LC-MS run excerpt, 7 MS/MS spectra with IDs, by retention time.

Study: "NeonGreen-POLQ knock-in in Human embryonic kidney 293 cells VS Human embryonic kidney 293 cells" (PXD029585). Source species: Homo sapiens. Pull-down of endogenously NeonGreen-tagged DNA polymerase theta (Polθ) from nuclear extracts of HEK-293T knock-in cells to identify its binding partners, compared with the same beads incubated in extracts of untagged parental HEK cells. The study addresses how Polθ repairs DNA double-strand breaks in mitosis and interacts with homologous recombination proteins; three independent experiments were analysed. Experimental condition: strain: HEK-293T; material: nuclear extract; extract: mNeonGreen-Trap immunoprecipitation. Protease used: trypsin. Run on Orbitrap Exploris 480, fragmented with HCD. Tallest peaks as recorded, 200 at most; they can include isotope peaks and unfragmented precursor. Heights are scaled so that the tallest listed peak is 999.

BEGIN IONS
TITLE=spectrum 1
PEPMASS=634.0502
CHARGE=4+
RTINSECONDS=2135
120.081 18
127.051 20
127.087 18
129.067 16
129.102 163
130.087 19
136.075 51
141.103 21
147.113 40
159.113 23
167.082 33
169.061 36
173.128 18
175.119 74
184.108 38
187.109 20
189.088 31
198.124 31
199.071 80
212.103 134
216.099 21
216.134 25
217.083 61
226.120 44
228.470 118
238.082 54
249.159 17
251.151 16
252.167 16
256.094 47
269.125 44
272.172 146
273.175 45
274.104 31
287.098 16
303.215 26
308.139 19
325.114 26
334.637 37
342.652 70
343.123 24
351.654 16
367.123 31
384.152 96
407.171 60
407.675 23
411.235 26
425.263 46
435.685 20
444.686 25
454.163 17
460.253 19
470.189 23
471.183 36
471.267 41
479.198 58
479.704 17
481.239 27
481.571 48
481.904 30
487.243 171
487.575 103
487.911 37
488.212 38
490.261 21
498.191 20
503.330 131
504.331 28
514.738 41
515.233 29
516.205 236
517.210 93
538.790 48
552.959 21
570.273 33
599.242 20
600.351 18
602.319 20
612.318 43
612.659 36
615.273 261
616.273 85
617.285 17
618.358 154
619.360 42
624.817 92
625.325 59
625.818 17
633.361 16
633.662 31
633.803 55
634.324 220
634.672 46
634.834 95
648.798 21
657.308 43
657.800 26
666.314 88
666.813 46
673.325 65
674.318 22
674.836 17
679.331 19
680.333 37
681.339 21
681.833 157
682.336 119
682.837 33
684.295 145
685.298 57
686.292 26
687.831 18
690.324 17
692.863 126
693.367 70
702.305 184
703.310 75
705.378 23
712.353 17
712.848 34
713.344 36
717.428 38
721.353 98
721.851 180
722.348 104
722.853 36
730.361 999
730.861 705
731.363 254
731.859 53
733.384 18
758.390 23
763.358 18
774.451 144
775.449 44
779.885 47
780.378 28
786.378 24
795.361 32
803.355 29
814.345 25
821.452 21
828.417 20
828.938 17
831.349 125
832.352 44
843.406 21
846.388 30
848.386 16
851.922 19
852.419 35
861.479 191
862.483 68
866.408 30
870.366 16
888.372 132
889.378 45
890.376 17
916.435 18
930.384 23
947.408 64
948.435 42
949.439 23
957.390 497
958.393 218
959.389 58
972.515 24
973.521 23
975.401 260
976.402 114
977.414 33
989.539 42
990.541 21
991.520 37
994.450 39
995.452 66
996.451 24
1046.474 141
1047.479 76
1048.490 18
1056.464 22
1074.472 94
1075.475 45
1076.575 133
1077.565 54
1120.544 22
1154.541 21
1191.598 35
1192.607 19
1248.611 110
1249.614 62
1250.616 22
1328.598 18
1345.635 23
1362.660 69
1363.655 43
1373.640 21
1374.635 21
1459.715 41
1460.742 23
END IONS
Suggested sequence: RDEDVSEGSVPNGDSQSGVDSLRK
ID confidence: 99%
Next best: none
Peak assignments:
* 147.113 = y1
* 303.215 = y2
* 503.330 = y4
* 252.167 = y4++
* 618.358 = y5
* 717.428 = y6
* 774.451 = y7
* 861.479 = y8
* 989.539 = y9
* 1076.575 = y10
* 538.790 = y10++
* 1191.598 = y11
* 1248.611 = y12
* 624.817 = y12++
* 1362.660 = y13
* 681.833 = y13++
* 1459.715 = y14
* 730.361 = y14++
* 487.243 = y14+++
* 851.922 = y17++
* 916.435 = y18++
* 673.325 = y20+++
* 516.205 = b4
* 615.273 = b5
* 308.139 = b5++
* 702.305 = b6
* 351.654 = b6++
* 831.349 = b7
* 888.372 = b8
* 444.686 = b8++
* 975.401 = b9
* 1074.472 = b10
* 129.102 = y1-H2O
* 130.087 = y1-NH3
* 600.351 = y5-H2O
* 972.515 = y9-NH3
* 1345.635 = y13-NH3
* 721.353 = y14-H2O++
* 721.851 = y14-NH3++
* 843.406 = y17-NH3++
* 384.152 = b3-NH3
* 498.191 = b4-H2O
* 684.295 = b6-H2O
* 342.652 = b6-H2O++
* 407.171 = b7-H2O++
* 870.366 = b8-H2O
* 435.685 = b8-H2O++
* 957.390 = b9-H2O
* 479.198 = b9-H2O++
* 1056.464 = b10-H2O
* 488.212 = a4
* 803.355 = a7
* 947.408 = a9
* 1046.474 = a10
* 159.113 = int. VS-CO
* 184.108 = int. PN-CO
* 187.109 = int. VS
* 189.088 = int. SE-CO
* 199.071 = int. SE-H2O
* 212.103 = int. PN
* 216.099 = int. SQ
* 217.083 = int. SE
* 256.094 = int. SEG-H2O
* 269.125 = int. PNG
* 274.104 = int. SEG
* 287.098 = int. NGD
* 471.183 = int. PNGDS
* 599.242 = int. PNGDSQ
* 407.675 = b7-H2O++ M+1
* 479.704 = b9-H2O++ M+1
* 487.575 = y14+++ M+1
* 487.911 = y14+++ M+2
* 504.331 = y4 M+1
* 517.210 = b4 M+1
* 616.273 = b5 M+1
* 619.360 = y5 M+1
* 682.336 = y13++ M+1
* 682.837 = y13++ M+2
* 685.298 = b6-H2O M+1
* 703.310 = b6 M+1
* 722.348 = y14-NH3++ M+1
* 722.853 = y14-NH3++ M+2
* 730.861 = y14++ M+1
* 731.363 = y14++ M+2
* 731.859 = y14++ M+3
* 775.449 = y7 M+1
* 832.352 = b7 M+1
* 852.419 = y17++ M+1
* 862.483 = y8 M+1
* 889.378 = b8 M+1
* 890.376 = b8 M+2
* 958.393 = b9-H2O M+1
* 959.389 = b9-H2O M+2
* 973.521 = y9-NH3 M+1
* 976.402 = b9 M+1
* 977.414 = b9 M+2
* 990.541 = y9 M+1
* 1047.479 = a10 M+1
* 1048.490 = a10 M+2
* 1075.475 = b10 M+1
* 1192.607 = y11 M+1
* 1249.614 = y12 M+1
* 1250.616 = y12 M+2
* 1363.655 = y13 M+1

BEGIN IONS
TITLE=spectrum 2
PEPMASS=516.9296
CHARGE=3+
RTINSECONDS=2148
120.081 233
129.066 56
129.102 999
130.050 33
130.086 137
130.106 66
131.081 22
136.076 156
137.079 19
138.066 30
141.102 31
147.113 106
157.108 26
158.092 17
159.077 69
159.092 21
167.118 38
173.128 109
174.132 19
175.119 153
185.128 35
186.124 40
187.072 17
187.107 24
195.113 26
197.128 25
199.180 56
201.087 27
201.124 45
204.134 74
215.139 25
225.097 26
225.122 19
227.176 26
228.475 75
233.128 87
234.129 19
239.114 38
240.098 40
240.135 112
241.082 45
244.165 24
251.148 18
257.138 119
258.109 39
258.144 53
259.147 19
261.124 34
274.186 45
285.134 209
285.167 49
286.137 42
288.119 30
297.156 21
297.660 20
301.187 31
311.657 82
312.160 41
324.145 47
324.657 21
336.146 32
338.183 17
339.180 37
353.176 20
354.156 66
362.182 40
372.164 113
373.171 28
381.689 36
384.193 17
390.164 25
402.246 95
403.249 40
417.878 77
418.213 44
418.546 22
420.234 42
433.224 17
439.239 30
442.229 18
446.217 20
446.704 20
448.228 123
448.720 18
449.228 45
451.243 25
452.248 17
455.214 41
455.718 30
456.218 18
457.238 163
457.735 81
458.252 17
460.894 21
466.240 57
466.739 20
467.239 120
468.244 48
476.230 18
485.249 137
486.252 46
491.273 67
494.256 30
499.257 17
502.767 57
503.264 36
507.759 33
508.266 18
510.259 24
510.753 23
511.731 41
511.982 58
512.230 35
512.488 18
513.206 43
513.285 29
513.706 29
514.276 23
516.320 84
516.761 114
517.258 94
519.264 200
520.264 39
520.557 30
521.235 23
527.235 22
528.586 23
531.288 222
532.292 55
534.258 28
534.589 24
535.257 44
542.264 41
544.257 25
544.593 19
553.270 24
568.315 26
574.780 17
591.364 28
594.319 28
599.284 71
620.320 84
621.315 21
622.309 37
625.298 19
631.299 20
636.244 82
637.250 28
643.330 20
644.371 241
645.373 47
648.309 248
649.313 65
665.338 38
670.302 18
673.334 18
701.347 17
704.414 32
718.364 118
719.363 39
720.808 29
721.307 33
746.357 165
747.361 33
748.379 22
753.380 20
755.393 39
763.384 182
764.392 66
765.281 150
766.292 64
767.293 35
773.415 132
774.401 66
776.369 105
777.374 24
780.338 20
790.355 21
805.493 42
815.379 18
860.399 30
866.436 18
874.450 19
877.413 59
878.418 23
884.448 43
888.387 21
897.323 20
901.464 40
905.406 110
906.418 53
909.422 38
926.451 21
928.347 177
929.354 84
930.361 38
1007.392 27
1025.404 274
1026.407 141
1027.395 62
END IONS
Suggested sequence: RQYAEQELEQVR
ID confidence: 99%
Next best: none
Peak assignments:
* 175.119 = y1
* 274.186 = y2
* 402.246 = y3
* 531.288 = y4
* 644.371 = y5
* 773.415 = y6
* 901.464 = y7
* 451.243 = y7++
* 285.167 = b2
* 448.228 = b3
* 519.264 = b4
* 648.309 = b5
* 324.657 = b5++
* 776.369 = b6
* 905.406 = b7
* 157.108 = y1-H2O
* 158.092 = y1-NH3
* 513.285 = y4-H2O
* 257.138 = y4-H2O++
* 755.393 = y6-H2O
* 884.448 = y7-NH3
* 442.229 = y7-H2O++
* 888.387 = b7-NH3
* 420.234 = a3
* 491.273 = a4
* 877.413 = a7
* 136.076 = Y immonium
* 137.079 = Y immonium M+1
* 403.249 = y3 M+1
* 449.228 = b3 M+1
* 520.264 = b4 M+1
* 532.292 = y4 M+1
* 645.373 = y5 M+1
* 649.313 = b5 M+1
* 777.374 = b6 M+1
* 878.418 = a7 M+1
* 906.418 = b7 M+1

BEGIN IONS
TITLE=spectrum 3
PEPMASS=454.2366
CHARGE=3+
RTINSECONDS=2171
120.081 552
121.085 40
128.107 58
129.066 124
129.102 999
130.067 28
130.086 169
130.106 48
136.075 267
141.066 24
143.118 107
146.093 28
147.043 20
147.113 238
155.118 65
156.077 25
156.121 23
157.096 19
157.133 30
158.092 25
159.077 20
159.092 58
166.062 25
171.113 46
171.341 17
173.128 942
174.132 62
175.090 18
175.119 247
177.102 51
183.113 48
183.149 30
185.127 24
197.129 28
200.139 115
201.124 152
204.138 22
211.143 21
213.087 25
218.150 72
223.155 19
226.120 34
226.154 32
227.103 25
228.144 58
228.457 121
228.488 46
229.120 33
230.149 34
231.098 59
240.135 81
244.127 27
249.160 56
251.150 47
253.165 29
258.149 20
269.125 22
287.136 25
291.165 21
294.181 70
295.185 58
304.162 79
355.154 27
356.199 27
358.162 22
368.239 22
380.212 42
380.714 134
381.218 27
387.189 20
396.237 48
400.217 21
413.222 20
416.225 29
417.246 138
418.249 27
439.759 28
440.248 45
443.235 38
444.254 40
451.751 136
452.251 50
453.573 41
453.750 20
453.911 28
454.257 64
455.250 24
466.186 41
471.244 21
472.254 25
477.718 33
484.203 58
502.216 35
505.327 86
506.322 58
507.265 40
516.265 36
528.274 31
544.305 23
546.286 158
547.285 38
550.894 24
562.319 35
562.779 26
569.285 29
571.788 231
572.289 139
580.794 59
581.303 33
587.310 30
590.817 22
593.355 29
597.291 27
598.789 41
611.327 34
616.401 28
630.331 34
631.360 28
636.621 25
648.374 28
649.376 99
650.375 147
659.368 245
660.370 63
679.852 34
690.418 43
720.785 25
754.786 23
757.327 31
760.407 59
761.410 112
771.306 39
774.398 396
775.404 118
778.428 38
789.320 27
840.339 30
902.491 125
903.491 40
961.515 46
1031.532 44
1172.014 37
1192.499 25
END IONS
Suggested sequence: TVEEKDLEIER
ID confidence: 99%
Next best: none
Peak assignments:
* 175.119 = y1
* 304.162 = y2
* 417.246 = y3
* 546.286 = y4
* 659.368 = y5
* 774.398 = y6
* 902.491 = y7
* 451.751 = y7++
* 1031.532 = y8
* 516.265 = y8++
* 580.794 = y9++
* 630.331 = y10++
* 201.124 = b2
* 587.310 = b5
* 158.092 = y1-NH3
* 287.136 = y2-NH3
* 400.217 = y3-NH3
* 528.274 = y4-H2O
* 443.235 = y7-NH3++
* 507.265 = y8-H2O++
* 571.788 = y9-H2O++
* 183.113 = b2-H2O
* 569.285 = b5-H2O
* 173.128 = a2
* 358.162 = int. VEE
* 387.189 = int. EEK
* 471.244 = int. DLEI
* 502.216 = int. EEKD
* 174.132 = a2 M+1
* 418.249 = y3 M+1
* 452.251 = y7++ M+1
* 547.285 = y4 M+1
* 572.289 = y9-H2O++ M+1
* 660.370 = y5 M+1
* 775.404 = y6 M+1
* 903.491 = y7 M+1

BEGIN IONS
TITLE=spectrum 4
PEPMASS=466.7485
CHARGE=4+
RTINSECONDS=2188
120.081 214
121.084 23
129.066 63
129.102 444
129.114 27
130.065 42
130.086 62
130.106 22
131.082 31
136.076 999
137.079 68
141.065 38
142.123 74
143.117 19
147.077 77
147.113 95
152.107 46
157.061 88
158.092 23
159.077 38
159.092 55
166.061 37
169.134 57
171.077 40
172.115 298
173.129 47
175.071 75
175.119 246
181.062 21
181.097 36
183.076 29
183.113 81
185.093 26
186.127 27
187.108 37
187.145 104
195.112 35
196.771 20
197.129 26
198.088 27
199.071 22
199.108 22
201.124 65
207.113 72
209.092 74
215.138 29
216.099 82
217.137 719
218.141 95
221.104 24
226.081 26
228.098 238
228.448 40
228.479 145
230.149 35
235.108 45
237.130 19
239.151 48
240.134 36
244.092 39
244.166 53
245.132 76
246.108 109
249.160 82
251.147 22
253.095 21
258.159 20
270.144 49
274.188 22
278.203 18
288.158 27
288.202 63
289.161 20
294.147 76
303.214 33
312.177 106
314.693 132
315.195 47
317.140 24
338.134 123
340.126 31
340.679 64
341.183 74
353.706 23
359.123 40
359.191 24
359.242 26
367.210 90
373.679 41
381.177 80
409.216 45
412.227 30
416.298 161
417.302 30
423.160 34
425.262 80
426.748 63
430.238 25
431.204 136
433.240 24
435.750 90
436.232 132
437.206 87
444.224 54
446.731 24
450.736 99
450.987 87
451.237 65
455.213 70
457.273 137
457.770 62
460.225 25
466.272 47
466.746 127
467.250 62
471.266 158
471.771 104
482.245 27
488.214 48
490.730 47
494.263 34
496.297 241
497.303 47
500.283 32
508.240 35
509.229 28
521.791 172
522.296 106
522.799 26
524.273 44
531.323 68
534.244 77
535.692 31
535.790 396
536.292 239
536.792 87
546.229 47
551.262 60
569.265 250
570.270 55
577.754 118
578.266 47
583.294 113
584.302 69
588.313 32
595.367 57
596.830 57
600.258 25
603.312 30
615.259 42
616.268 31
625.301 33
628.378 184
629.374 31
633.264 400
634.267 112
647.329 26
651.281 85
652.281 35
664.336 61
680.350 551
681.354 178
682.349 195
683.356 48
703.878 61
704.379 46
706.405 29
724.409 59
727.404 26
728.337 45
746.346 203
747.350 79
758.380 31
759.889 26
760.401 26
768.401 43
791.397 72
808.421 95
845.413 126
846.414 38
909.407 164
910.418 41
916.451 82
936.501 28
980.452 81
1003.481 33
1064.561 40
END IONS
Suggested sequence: LTNEDVKQKQPFFNR
ID confidence: 99%
Next best: none
Peak assignments:
* 175.119 = y1
* 436.232 = y3
* 583.294 = y4
* 680.350 = y5
* 340.679 = y5++
* 936.501 = y7
* 1064.561 = y8
* 596.830 = y9++
* 703.878 = y11++
* 768.401 = y12++
* 215.138 = b2
* 158.092 = y1-NH3
* 524.273 = y8-NH3++
* 588.313 = y9-NH3++
* 759.889 = y12-NH3++
* 197.129 = b2-H2O
* 187.145 = a2
* 466.746 = precursor++++
* 120.081 = F immonium
* 129.114 = R immonium
* 121.084 = F immonium M+1
* 584.302 = y4 M+1
* 681.354 = y5 M+1
* 704.379 = y11++ M+1
Likely co-fragmented peptide: MLSSAYISDHM[Oxidation]K, charge 3, m/z 466.88; its peaks: y1 147.113, b2 245.132, y2 294.147, y3 431.204, y4 546.229, y5 633.264, y6 746.346, y7 909.407, y8 980.452

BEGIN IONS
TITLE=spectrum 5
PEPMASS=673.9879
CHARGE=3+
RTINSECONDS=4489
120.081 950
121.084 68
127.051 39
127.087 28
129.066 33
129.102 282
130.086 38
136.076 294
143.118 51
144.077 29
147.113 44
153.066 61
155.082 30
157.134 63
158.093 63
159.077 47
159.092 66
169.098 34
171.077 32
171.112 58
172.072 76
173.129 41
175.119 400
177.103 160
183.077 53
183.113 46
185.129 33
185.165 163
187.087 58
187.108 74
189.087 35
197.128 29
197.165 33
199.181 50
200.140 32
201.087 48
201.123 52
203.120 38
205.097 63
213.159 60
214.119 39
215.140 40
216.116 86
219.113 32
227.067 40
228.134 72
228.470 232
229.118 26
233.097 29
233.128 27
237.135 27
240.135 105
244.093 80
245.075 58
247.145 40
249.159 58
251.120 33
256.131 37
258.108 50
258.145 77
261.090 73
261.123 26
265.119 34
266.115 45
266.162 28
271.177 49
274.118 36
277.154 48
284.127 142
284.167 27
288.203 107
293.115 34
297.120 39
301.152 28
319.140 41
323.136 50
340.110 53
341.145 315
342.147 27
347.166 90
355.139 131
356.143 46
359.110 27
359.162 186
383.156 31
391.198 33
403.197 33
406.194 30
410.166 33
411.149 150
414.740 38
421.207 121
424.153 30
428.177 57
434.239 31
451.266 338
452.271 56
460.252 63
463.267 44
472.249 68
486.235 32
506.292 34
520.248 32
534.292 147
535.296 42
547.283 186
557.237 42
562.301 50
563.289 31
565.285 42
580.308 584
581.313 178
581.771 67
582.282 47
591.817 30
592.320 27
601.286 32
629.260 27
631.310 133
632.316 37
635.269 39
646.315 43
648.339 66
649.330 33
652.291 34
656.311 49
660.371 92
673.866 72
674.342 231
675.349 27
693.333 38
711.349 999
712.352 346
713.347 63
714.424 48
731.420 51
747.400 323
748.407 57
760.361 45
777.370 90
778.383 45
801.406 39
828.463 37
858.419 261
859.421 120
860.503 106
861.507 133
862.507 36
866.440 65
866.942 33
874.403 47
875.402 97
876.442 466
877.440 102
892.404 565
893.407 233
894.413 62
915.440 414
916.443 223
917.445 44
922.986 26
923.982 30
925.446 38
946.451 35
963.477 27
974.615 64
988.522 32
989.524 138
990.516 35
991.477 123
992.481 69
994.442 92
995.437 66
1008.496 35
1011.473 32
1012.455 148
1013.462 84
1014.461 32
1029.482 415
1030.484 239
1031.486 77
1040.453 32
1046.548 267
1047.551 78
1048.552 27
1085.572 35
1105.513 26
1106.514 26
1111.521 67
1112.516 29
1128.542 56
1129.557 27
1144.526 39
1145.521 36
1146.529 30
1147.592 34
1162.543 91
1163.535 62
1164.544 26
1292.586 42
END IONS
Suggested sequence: KEYLNEDVNGFMEYLR
ID confidence: 99%
Next best: none
Peak assignments:
* 175.119 = y1
* 288.203 = y2
* 451.266 = y3
* 580.308 = y4
* 711.349 = y5
* 858.419 = y6
* 915.440 = y7
* 1029.482 = y8
* 1128.542 = y9
* 258.145 = b2
* 421.207 = b3
* 534.292 = b4
* 648.339 = b5
* 777.370 = b6
* 892.404 = b7
* 991.477 = b8
* 1105.513 = b9
* 1162.543 = b10
* 581.771 = b10++
* 158.093 = y1-NH3
* 271.177 = y2-NH3
* 434.239 = y3-NH3
* 562.301 = y4-H2O
* 693.333 = y5-H2O
* 1011.473 = y8-H2O
* 1012.455 = y8-NH3
* 1111.521 = y9-NH3
* 240.135 = b2-H2O
* 403.197 = b3-H2O
* 631.310 = b5-NH3
* 874.403 = b7-H2O
* 1144.526 = b10-H2O
* 1292.586 = b11-NH3
* 963.477 = a8
* 144.077 = int. NG-CO
* 172.072 = int. NG
* 177.103 = int. GF-CO
* 200.140 = int. LN-CO
* 205.097 = int. GF
* 214.119 = int. VN
* 227.067 = int. ED-H2O
* 228.134 = int. LN
* 233.097 = int. ME-CO
* 244.093 = int. NE
* 245.075 = int. ED
* 249.159 = int. YL-CO
* 261.090 = int. ME
* 265.119 = int. EY-CO
* 277.154 = int. YL
* 293.115 = int. EY
* 319.140 = int. NGF
* 391.198 = int. YLN
* 406.194 = int. EYL
* 424.153 = int. MEY
* 120.081 = F immonium
* 136.076 = Y immonium
* 121.084 = F immonium M+1
* 452.271 = y3 M+1
* 535.296 = b4 M+1
* 581.313 = y4 M+1
* 632.316 = b5-NH3 M+1
* 712.352 = y5 M+1
* 859.421 = y6 M+1
* 893.407 = b7 M+1
* 894.413 = b7 M+2
* 916.443 = y7 M+1
* 917.445 = y7 M+2
* 992.481 = b8 M+1
* 1013.462 = y8-NH3 M+1
* 1014.461 = y8-NH3 M+2
* 1030.484 = y8 M+1
* 1031.486 = y8 M+2
* 1106.514 = b9 M+1
* 1112.516 = y9-NH3 M+1
* 1145.521 = b10-H2O M+1
* 1146.529 = b10-H2O M+2

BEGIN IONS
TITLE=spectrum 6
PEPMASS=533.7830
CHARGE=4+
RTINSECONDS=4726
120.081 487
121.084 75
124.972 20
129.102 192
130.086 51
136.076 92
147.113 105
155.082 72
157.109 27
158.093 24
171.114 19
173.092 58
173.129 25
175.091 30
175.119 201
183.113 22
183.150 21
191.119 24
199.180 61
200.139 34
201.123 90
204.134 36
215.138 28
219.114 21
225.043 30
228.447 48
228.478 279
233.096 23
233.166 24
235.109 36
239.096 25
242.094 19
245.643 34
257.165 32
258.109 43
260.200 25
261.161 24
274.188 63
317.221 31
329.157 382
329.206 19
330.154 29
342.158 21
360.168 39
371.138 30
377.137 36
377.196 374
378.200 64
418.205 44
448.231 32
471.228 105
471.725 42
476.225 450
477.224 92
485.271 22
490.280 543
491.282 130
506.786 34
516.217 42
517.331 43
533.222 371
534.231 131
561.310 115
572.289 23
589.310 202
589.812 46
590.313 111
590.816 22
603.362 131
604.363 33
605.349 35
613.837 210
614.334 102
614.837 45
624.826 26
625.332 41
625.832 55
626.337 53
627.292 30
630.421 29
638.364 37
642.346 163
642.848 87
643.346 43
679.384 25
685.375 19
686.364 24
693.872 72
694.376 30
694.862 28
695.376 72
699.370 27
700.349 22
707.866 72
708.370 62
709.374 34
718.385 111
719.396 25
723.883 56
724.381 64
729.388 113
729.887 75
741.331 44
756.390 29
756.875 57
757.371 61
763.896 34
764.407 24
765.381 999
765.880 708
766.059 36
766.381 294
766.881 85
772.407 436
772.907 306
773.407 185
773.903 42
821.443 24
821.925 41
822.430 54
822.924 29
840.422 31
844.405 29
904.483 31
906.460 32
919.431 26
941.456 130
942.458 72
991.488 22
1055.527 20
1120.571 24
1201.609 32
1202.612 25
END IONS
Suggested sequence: RGDFIPGLRVDGMDILCVR
ID confidence: 99%
Next best: none
Peak assignments:
* 175.119 = y1
* 274.188 = y2
* 377.196 = y3
* 490.280 = y4
* 245.643 = y4++
* 603.362 = y5
* 718.385 = y6
* 906.460 = y8
* 695.376 = y12++
* 723.883 = y13++
* 772.407 = y14++
* 329.157 = b3
* 476.225 = b4
* 589.310 = b5
* 686.364 = b6
* 506.786 = b9++
* 613.837 = b11++
* 642.346 = b12++
* 707.866 = b13++
* 765.381 = b14++
* 821.925 = b15++
* 157.109 = y1-H2O
* 158.093 = y1-NH3
* 257.165 = y2-NH3
* 360.168 = y3-NH3
* 763.896 = y14-NH3++
* 572.289 = b5-NH3
* 756.875 = b14-NH3++
* 448.231 = a4
* 561.310 = a5
* 155.082 = int. PG
* 171.114 = int. GL
* 233.166 = int. FI-CO
* 261.161 = int. FI
* 638.364 = int. PGLRVD
* 120.081 = F immonium
* 121.084 = F immonium M+1
* 378.200 = y3 M+1
* 477.224 = b4 M+1
* 491.282 = y4 M+1
* 590.313 = b5 M+1
* 604.363 = y5 M+1
* 614.334 = b11++ M+1
* 614.837 = b11++ M+2
* 642.848 = b12++ M+1
* 643.346 = b12++ M+2
* 708.370 = b13++ M+1
* 724.381 = y13++ M+1
* 757.371 = b14-NH3++ M+1
* 765.880 = b14++ M+1
* 766.381 = b14++ M+2
* 766.881 = b14++ M+3
* 772.907 = y14++ M+1
* 773.407 = y14++ M+2
* 773.903 = y14++ M+3
* 822.430 = b15++ M+1
* 822.924 = b15++ M+2

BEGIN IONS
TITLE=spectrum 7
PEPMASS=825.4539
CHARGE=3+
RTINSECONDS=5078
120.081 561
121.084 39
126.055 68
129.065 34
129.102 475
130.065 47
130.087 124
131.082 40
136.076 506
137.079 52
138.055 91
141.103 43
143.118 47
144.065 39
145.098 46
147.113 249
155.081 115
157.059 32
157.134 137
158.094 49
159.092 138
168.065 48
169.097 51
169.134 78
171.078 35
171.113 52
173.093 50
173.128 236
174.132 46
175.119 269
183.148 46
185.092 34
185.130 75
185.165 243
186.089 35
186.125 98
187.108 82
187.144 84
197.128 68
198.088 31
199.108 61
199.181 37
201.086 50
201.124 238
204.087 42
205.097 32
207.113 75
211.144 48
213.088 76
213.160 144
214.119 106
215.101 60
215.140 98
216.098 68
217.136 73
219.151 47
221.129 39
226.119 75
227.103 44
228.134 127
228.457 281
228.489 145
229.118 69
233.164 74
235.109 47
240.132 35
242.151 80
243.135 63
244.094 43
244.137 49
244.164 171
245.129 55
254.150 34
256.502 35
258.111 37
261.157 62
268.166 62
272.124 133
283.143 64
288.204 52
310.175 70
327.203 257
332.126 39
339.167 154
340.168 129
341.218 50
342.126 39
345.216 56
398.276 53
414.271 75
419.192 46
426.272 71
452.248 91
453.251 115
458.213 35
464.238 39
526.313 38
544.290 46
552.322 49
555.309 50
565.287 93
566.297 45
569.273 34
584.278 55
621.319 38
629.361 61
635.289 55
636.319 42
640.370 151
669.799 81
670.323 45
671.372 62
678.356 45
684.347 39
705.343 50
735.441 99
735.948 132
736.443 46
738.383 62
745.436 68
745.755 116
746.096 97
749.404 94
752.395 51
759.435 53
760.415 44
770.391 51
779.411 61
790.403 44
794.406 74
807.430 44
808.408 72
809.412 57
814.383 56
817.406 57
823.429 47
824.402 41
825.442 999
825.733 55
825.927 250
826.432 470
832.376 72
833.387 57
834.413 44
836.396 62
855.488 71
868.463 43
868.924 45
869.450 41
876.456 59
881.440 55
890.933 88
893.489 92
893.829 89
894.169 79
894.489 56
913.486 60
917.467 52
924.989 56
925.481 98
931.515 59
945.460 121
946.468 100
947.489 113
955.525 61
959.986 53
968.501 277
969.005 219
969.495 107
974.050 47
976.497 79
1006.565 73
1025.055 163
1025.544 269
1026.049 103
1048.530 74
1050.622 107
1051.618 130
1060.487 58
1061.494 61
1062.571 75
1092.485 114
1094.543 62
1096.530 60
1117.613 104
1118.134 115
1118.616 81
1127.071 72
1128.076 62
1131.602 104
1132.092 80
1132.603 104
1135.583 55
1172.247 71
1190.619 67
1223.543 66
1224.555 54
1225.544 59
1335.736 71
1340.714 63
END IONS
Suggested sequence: VLNVISLEFSDTRLSNLVETPK
ID confidence: 90%
Next best: none
Peak assignments:
* 147.113 = y1
* 244.164 = y2
* 345.216 = y3
* 629.361 = y11++
* 924.989 = y16++
* 968.501 = y17++
* 1025.055 = y18++
* 1131.602 = y20++
* 213.160 = b2
* 327.203 = b3
* 426.272 = b4
* 129.102 = y1-H2O
* 130.087 = y1-NH3
* 229.118 = y4-NH3++
* 555.309 = y5-H2O
* 678.356 = y12-NH3++
* 959.986 = y17-NH3++
* 310.175 = b3-NH3
* 185.165 = a2
* 398.276 = a4
* 120.081 = F immonium
* 121.084 = F immonium M+1
* 969.005 = y17++ M+1